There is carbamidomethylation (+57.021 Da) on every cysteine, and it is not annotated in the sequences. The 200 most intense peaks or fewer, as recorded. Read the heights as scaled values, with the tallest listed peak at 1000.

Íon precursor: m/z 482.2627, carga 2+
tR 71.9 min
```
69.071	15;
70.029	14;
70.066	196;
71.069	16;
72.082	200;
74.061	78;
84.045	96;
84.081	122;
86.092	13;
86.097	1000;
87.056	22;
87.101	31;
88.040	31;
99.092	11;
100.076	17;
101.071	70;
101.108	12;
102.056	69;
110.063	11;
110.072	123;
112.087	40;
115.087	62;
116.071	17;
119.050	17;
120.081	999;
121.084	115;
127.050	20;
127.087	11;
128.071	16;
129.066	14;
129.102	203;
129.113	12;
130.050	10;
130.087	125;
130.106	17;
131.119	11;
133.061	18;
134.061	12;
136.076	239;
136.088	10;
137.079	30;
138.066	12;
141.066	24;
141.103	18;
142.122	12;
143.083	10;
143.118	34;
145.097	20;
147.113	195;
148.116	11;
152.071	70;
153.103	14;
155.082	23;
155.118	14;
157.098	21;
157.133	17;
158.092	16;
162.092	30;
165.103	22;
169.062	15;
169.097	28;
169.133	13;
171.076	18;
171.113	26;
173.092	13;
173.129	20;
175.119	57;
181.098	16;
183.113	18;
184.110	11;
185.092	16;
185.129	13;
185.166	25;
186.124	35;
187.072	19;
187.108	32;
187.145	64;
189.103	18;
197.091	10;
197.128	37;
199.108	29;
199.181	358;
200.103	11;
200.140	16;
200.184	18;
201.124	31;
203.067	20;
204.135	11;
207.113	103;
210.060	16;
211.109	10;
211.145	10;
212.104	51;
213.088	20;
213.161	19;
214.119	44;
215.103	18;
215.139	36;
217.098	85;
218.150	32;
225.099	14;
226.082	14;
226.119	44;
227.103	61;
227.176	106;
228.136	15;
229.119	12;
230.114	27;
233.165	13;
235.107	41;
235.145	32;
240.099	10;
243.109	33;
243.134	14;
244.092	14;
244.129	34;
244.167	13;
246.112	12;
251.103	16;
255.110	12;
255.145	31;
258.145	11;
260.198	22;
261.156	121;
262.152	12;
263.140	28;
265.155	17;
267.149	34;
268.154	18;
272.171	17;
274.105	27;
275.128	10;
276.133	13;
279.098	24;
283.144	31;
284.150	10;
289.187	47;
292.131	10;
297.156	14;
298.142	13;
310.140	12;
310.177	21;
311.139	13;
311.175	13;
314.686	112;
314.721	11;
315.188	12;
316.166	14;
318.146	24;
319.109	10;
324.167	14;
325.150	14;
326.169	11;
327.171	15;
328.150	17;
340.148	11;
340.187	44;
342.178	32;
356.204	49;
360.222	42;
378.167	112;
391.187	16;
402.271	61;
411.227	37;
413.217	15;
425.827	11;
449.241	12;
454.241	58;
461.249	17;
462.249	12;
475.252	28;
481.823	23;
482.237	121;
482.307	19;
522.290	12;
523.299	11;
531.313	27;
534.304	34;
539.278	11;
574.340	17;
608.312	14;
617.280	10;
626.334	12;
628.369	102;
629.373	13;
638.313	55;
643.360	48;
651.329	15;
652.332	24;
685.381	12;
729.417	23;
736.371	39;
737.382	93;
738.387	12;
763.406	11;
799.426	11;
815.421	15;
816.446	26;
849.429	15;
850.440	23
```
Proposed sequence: FSTPELAAK
Conf.: 99%
Alternatives: none
PTMs: none
Mass error: +3.7 ppm
Bonds covered: 8 of 8
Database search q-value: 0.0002
From protein: RRM domain-containing protein (hrpl-1, Q95QR5)
Residues: 412-420
Annotation: 86.10 (L/I immonium); 120.08 (F immonium); 129.10 (y_1-H2O); 70.07 (P immonium); 147.11 (y_1); 130.09 (y_1-NH3); 84.08 (K-NH3 immonium); 121.08 (F immonium isotope); 314.69 (y_6++); 207.11 (a_2); 628.37 (y_6); 84.05 (E-H2O immonium); 217.10 (b_2-H2O); 74.06 (T immonium); 102.06 (E immonium); 115.09 (AA-CO internal); 227.10 (PE internal); 402.27 (y_4); 356.20 (y_7-H2O++); 289.19 (y_3); 340.19 (PEL internal); 235.11 (b_2); 215.14 (EL-CO internal); 218.15 (y_2); 201.12 (y_2-NH3); 87.10 (L/I immonium isotope); 199.11 (TP internal); 531.31 (y_5); 171.11 (TP-CO internal); 816.45 (y_8); 318.15 (b_3-H2O); 729.42 (y_7); 157.13 (LA-CO internal); 328.15 (TPE internal); 200.14 (y_2-H2O); 181.10 (TP-H2O internal); 71.07 (P immonium isotope); 243.13 (EL internal); 185.13 (LA internal); 629.37 (y_6 isotope); 315.19 (y_6++ isotope); 310.14 (TPE-H2O internal); 101.11 (K immonium); 148.12 (y_1 isotope); 799.43 (y_8-NH3); 143.08 (AA internal)

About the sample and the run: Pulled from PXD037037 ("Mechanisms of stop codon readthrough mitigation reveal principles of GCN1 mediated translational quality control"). Species in the dataset: Caenorhabditis elegans and Homo sapiens. Worm lysates were used for GFP-Trap or UV-crosslinked biotinylated-probe mRNA pull-down. Bound proteins were digested on-bead with the iST kit (trypsin) and measured label-free on a Q Exactive HF. The protease used was trypsin. The fragmentation method was HCD, and the measurements were made on Q Exactive HF.